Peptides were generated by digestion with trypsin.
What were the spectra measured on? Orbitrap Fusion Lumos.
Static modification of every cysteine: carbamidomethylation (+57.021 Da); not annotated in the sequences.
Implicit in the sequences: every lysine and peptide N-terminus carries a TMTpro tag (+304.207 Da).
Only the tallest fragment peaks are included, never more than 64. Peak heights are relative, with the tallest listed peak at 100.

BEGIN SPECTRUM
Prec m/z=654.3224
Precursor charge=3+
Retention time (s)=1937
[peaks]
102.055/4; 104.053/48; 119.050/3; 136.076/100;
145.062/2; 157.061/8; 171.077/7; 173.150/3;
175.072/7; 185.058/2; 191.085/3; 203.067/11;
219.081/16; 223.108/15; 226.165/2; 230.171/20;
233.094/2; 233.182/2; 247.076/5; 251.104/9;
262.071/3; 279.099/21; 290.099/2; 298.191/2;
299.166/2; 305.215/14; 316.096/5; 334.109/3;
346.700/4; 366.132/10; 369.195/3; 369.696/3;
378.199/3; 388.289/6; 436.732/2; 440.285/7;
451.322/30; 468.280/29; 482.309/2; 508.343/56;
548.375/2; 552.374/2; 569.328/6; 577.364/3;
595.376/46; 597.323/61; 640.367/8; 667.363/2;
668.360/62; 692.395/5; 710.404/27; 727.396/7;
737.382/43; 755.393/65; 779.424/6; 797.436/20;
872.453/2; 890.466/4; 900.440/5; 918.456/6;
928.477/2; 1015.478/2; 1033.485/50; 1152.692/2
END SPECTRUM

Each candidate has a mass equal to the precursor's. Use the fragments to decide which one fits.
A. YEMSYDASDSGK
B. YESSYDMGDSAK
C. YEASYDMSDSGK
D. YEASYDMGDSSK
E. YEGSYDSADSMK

C.

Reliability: 99%
Peaks accounted for: {"451.322": "y1", "226.165": "y1++", "508.343": "y2", "595.376": "y3", "298.191": "y3++", "710.404": "y4", "797.436": "y5", "928.477": "y6", "468.280": "b1", "597.323": "b2", "668.360": "b3", "755.393": "b4", "918.456": "b5", "1033.485": "b6", "577.364": "y3-H2O", "692.395": "y4-H2O", "346.700": "y4-H2O++", "779.424": "y5-H2O", "737.382": "b4-H2O", "900.440": "b5-H2O", "1015.478": "b6-H2O", "440.285": "a1", "569.328": "a2", "640.367": "a3", "727.396": "a4", "890.466": "a5", "145.062": "int(SG)", "175.072": "int(SD-CO)", "185.058": "int(SD-H2O)", "191.085": "int(MS-CO)", "203.067": "int(SD)", "219.081": "int(MS)", "223.108": "int(SY-CO)", "233.094": "int(SY-H2O)", "247.076": "int(DM)", "251.104": "int(SY)", "279.099": "int(YD)", "290.099": "int(SDS)", "316.096": "int(DMS-H2O)", "334.109": "int(DMS)", "366.132": "int(SYD)", "102.055": "imm(E)", "104.053": "imm(M)", "136.076": "imm(Y)", "305.215": "tag ion"}